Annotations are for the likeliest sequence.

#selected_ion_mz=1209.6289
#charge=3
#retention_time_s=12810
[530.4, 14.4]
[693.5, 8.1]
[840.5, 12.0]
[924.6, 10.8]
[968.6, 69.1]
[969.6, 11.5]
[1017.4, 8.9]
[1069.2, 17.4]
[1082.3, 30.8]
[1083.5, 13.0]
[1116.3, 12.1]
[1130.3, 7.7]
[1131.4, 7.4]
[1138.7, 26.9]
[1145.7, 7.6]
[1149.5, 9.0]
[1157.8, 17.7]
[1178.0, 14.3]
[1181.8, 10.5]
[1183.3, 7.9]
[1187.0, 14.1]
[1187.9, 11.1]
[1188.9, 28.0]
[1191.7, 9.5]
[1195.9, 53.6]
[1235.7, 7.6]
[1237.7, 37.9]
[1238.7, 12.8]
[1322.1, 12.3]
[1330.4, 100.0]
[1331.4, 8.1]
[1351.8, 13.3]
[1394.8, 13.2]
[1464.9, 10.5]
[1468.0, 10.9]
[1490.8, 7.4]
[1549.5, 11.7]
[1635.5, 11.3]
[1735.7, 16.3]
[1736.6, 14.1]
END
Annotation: 530.4 -> y3 +GPK(+229.16), 693.5 -> y4 +Y, 840.5 -> y5 +F, 968.6 -> y7 +GA, 1237.7 -> y10 +PGD, 1351.8 -> y11 +N, 1464.9 -> y12 +L, 1069.2 -> y15^2 +K(+229.16)WE, 1635.5 -> y25^2, 1490.8 -> b11, 924.6 -> b12^2 +K(+229.16), 1017.4 -> b13^2 +W, 1082.3 -> b14^2 +E, 1138.7 -> b15^2 +L, 1195.9 -> b16^2 +N, 1330.4 -> b19^2 +PGD, 1468.0 -> b22^2 +GAF, 1549.5 -> b23^2 +Y, 969.6 -> y7 13C, 1238.7 -> y10 13C
Candidate sequences:
1. (+229.16)-QLENSLNEFGEK(+229.16)WELNPGDGAFYGPK(+229.16) | 0.99
Modifications: a TMT 6/10/11-plex tag on the N-terminus, a TMT 6/10/11-plex tag on K12 and a TMT 6/10/11-plex tag on K26
Calculated monoisotopic mass: 3625.8661 Da
Error: -0.4 ppm
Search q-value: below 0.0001
Measured neutral mass: 3625.865 Da

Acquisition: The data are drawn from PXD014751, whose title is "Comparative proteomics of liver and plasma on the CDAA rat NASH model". The sample analysed here came from Rattus norvegicus. Recorded for this sample: strain: Han Wistar (RjHan:WI); time: 12 weeks on diet; diet: CDAA and CSAA animals mixed in one TMT plex. Enzyme used for proteolysis: trypsin. Instrument: Orbitrap Fusion Lumos, CID. Fragment tolerance: 0.5 m/z.